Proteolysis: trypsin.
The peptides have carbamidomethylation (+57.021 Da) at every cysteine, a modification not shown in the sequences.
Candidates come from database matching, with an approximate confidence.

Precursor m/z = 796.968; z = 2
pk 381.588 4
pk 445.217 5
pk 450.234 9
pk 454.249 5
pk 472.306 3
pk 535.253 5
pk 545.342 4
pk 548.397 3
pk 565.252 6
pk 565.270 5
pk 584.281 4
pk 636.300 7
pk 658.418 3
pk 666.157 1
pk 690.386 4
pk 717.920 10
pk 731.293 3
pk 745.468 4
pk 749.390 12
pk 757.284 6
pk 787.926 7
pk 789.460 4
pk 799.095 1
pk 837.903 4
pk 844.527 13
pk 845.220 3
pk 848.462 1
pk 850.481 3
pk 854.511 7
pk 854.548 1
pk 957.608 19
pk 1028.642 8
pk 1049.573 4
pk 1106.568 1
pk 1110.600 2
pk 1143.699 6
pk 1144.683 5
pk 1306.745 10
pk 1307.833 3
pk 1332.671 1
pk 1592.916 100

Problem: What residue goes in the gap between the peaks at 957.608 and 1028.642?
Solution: A gap of 71.034 fits alanine (A), residue mass 71.037.

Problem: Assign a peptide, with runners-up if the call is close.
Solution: TGKYDAIVSLGTVIR
Conf.: strong
Next best: none close

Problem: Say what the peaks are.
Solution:
957.608  y9
844.527  y8
749.390  b7
1306.745  y12
717.920  y13^2
450.234  b4
1028.642  y10
636.300  b6
565.270  b5
545.342  y5
745.468  y7
658.418  y6
848.462  b8

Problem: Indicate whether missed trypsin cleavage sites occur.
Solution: The sequence shows 1: after K3.

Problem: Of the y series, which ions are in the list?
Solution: y5, y6, y7, y8, y9, y10, y12 and y13.

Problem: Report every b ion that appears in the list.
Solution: b4, b5, b6, b7 and b8.